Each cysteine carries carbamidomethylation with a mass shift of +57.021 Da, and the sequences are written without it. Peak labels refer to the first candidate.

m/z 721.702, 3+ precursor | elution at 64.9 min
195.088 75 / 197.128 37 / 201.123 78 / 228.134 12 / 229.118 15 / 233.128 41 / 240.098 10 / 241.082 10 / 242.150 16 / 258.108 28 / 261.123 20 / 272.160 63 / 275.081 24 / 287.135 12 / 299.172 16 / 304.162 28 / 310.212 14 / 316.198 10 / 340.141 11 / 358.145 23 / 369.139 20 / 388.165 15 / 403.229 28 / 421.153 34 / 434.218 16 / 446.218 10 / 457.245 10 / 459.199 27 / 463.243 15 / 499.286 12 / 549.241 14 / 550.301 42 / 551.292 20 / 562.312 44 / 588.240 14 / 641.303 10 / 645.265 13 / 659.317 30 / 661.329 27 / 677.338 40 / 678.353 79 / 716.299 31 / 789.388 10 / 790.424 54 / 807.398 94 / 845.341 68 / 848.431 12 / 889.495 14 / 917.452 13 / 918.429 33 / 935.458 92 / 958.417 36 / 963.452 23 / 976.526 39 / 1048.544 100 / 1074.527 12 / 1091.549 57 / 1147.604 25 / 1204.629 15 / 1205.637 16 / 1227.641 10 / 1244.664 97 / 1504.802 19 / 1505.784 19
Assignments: {"304.162": "y2 +ER", "403.229": "y3 +V", "550.301": "y4 +F", "678.353": "y5 +Q", "807.398": "y6 +E", "935.458": "y7 +Q", "1048.544": "y8 +L", "1147.604": "y9 +V", "1244.664": "y10 +P", "201.123": "b2 +SL", "272.160": "b3 +A", "499.286": "b5 +LN", "659.317": "b6 +C", "287.135": "y2-NH3", "661.329": "y5-NH3", "789.388": "y6-H2O", "917.452": "y7-H2O", "918.429": "y7-NH3", "1227.641": "y10-NH3", "641.303": "b6-H2O", "197.128": "internal PV", "228.134": "internal LN", "229.118": "internal VE", "233.128": "internal PY-CO", "240.098": "internal QE-H2O", "242.150": "internal LQ", "258.108": "internal QE", "261.123": "internal PY", "275.081": "internal NC", "299.172": "internal ALN", "310.212": "internal PVL", "388.165": "internal LNC", "421.153": "internal CPY", "457.245": "internal PYPV"}
Candidates, best first:
- SLALNCPYPVLQEQFVER [confident, 99%]
Molecular formula: C97H151N25O29S
Theoretical neutral mass: 2162.0830 Da
Share of listed intensity explained: 60%
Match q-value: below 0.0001
Precursor neutral mass: 2162.084 Da
Residues whose order the peaks leave open: S1-L2, L4-N5, P7-Y8, E17-R18
Looks chimeric with: GHYTEGAELIDSVLDVCRK (3+), giving b2 195.088, b4 459.199, y3 463.243, y4 562.312, b5 588.240, b6 645.265, y5 677.338, b7 716.299, y6 790.424, b8 845.341, y7 889.495, y8 976.526, y9 1091.549, y10 1204.629

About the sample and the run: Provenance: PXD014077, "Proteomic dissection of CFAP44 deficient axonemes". Sample from Leishmania mexicana MHOM/GT/2001/U1103. Experimental condition: strain: MHOM/GT/2001/U1103 Cas9 T7; material: flagellar skeletons (axonemes) of promastigotes; genotype: parental (Cas9 T7); extract: detergent- and salt-insoluble flagellar skeleton fraction. Digestion was done with trypsin. Instrument = Q Exactive; fragmentation = HCD.